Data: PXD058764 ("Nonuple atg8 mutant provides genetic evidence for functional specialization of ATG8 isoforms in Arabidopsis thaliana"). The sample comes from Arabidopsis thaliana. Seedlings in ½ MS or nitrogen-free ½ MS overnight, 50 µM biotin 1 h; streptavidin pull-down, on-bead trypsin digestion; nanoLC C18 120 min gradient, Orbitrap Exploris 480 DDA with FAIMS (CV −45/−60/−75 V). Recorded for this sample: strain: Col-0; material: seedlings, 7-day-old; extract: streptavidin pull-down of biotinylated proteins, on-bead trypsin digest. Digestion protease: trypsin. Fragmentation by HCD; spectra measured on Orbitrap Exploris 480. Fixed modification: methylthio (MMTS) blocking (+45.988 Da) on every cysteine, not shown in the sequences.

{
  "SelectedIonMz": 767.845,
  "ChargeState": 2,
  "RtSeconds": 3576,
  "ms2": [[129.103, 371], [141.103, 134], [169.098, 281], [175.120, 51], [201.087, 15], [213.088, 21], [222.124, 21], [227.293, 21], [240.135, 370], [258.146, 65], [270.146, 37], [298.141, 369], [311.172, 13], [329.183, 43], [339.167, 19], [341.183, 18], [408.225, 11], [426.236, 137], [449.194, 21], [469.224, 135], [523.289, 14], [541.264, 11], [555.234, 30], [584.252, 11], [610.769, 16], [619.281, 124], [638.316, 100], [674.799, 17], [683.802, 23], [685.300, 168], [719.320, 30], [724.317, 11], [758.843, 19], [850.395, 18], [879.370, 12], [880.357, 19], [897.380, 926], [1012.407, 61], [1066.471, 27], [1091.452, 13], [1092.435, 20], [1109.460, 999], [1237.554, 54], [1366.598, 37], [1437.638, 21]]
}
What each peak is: y9 at 1109.460, y7 at 897.380, EK-H2O internal at 240.135, b3 at 298.141, b2 at 169.098, y5 at 685.300, b4 at 426.236, y3 at 469.224, a2 at 141.103, y10(2+) at 619.281, b6 at 638.316, EK internal at 258.146, y8 at 1012.407, y10 at 1237.554, y1 at 175.120, AEK internal at 329.183, y11 at 1366.598, a3 at 270.146, y12(2+) at 719.320, y9(2+) at 555.234, b10 at 1066.471, y11(2+) at 683.802, y12 at 1437.638, y7(2+) at 449.194, PD internal at 213.088, y9-NH3 at 1092.435, parent-H2O(2+) at 758.843, y7-NH3 at 880.357, KPD internal at 341.183, b8 at 850.395, y11-H2O(2+) at 674.799, y10-NH3(2+) at 610.769, AE internal at 201.087, b5 at 523.289, y9-H2O at 1091.452, AEK-H2O internal at 311.172, y7-H2O at 879.370, b4-H2O at 408.225, y4 at 584.252
Ranking: {"PAEKPDPDTDYMR": 0.99}
Intensity explained: 91% | Bonds covered: 10 of 12 | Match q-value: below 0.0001 | Order taken from the database: P7-D8, Y11-M12